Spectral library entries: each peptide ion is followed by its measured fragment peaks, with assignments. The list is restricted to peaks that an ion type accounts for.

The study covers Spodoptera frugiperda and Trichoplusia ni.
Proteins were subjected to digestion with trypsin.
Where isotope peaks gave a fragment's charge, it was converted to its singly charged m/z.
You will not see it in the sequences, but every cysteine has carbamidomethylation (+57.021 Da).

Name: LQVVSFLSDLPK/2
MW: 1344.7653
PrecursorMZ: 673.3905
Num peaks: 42
120.081 59 imm(F)
129.102 61 y1-H2O
130.086 29 y1-NH3
147.113 79 y1
171.149 52 internal VV-CO
183.113 28 internal LS-H2O
187.108 430 internal VS
199.144 34 internal VV
200.139 50 internal QV-CO
201.124 26 internal LS
207.112 27 internal SF-CO
211.144 15 internal LP
214.155 44 a2
225.123 230 b2-NH3
226.155 70 y2-H2O
228.134 33 internal QV
233.165 20 internal FL-CO
235.107 60 internal SF
242.150 999 b2
244.165 351 y2
261.159 34 internal FL
286.176 35 internal VVS
298.139 22 internal LSD-H2O
316.148 67 internal LSD
324.192 20 b3-NH3
330.181 29 internal SFL-H2O
334.176 39 internal VSF
341.218 233 b3
348.191 75 internal SFL
357.249 115 y3
447.260 47 internal VSFL
463.219 50 internal FLSD
472.276 53 y4
559.308 102 y5
819.460 70 y7
888.482 11 y8-H2O
906.492 235 y8
987.547 13 y9-H2O
1005.561 177 y9
1104.628 199 y10
1214.676 23 y11-H2O
1215.656 24 y11-NH3
Reliability: very high